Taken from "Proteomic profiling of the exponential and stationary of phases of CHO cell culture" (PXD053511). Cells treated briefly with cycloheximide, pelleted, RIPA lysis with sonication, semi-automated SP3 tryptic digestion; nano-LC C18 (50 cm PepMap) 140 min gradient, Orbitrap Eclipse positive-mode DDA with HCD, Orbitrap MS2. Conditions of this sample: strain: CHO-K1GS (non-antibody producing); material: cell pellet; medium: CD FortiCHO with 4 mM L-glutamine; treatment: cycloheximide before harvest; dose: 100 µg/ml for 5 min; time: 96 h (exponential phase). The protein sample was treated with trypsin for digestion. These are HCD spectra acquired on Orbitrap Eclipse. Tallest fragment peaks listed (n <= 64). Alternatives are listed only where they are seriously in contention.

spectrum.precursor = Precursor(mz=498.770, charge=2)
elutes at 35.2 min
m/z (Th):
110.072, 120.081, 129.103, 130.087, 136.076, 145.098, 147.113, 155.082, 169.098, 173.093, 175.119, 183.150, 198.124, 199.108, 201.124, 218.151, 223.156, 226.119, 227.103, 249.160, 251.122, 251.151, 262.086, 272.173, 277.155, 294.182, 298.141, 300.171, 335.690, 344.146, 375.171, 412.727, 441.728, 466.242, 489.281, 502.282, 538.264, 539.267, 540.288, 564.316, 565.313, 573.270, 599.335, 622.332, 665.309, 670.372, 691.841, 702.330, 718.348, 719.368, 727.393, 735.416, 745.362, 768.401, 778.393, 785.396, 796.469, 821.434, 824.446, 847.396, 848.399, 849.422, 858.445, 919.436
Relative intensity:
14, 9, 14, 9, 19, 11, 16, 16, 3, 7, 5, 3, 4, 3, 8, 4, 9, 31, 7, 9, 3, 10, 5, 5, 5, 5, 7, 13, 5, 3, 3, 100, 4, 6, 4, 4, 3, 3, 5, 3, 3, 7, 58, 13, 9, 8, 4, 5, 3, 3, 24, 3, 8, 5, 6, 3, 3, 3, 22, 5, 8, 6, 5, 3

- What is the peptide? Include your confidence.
  TAPGAPMVPR (very high, 99%)

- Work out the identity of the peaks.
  [(145.098, "a2"), (155.082, "b2-H2O"), (169.098, "AP internal"), (173.093, "b2"), (175.119, "y1"), (226.119, "APG internal"), (272.173, "y2"), (300.171, "y5^2+"), (335.690, "y6^2+"), (412.727, "y8^2+"), (502.282, "y4"), (599.335, "y5"), (670.372, "y6"), (727.393, "y7"), (824.446, "y8")]

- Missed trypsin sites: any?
  There are none.

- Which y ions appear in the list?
  y1, y2, y4, y5, y6, y7 and y8.

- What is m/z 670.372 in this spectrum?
  Assignment for m/z 670.372: y6, i.e. the last 6 residues (APMVPR), charge 1+.